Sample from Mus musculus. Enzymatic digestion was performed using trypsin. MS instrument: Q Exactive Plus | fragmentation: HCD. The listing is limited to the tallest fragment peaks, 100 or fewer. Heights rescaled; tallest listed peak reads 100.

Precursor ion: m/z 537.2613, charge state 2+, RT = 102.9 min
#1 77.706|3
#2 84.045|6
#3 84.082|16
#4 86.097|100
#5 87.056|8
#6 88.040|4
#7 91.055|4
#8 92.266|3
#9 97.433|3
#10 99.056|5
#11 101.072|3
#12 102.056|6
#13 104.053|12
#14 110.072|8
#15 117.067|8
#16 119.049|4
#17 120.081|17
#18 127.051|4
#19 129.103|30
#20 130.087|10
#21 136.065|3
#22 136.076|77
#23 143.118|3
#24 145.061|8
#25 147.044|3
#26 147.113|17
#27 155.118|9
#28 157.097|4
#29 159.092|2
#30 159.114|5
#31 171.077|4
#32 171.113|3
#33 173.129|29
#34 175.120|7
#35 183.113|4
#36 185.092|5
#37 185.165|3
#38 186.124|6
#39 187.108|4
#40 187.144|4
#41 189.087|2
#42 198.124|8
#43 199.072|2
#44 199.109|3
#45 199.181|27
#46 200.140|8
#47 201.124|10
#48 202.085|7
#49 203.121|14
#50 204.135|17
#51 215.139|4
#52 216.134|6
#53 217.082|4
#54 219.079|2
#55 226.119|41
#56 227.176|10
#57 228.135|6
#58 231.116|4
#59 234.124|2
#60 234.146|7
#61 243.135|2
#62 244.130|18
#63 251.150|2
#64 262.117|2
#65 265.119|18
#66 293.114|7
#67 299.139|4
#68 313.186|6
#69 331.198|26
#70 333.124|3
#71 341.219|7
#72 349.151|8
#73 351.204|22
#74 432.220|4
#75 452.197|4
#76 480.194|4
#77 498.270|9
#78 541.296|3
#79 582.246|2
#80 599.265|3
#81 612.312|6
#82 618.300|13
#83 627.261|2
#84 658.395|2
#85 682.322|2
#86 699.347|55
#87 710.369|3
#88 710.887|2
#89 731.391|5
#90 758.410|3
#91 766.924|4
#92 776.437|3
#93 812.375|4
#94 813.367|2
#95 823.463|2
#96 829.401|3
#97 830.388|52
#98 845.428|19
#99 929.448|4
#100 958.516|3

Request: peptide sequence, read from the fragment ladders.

A neutral mass of 1072.508 Da follows from the precursor at m/z 537.2613 with charge 2+.

y ladder from the C-terminus, baseline water + proton = 19.018:
y1 147.113: +128.095 = K
y2 204.135: +57.022 = G
y3 351.204: +147.069 = F
y4 498.270: +147.066 = F
y5 612.312: +114.042 = N
y6 699.347: +87.035 = S
y7 830.388: +131.041 = M
Remaining mass between the last y ion and MH+: 243.13 = tentatively D + K, or R + S, order unknown

b series (read from the N-terminus; start 1.007, a proton):
b2 145.061: +144.054 = tentatively G + S, order unknown
b3 244.130: +99.069 = V

Together the steps give [gap 144.054]VMSNFFGK, with each open stretch written as its mass.

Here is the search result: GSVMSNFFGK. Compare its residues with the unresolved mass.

Gap 144.054 -> GS (144.053)
Its calculated mass is 1072.501 Da, and the precursor gives 1072.508.

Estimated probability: 99%
Peak identities: 147.113 -> y_1 +K, 204.135 -> y_2 +G, 351.204 -> y_3 +F, 498.270 -> y_4 +F, 612.312 -> y_5 +N, 699.347 -> y_6 +S, 830.388 -> y_7 +M, 145.061 -> b_2 +GS, 244.130 -> b_3 +V, 129.103 -> y_1-H2O, 130.087 -> y_1-NH3, 186.124 -> y_2-H2O, 187.108 -> y_2-NH3, 682.322 -> y_6-NH3, 812.375 -> y_7-H2O, 813.367 -> y_7-NH3, 127.051 -> b_2-H2O, 226.119 -> b_3-H2O, 117.067 -> a_2, 216.134 -> a_3, 333.124 -> int(MSN), 349.151 -> int(SNF), 480.194 -> int(MSNF), 84.082 -> Imm-K-NH3, 87.056 -> Imm-N, 104.053 -> Imm-M, 120.081 -> Imm-F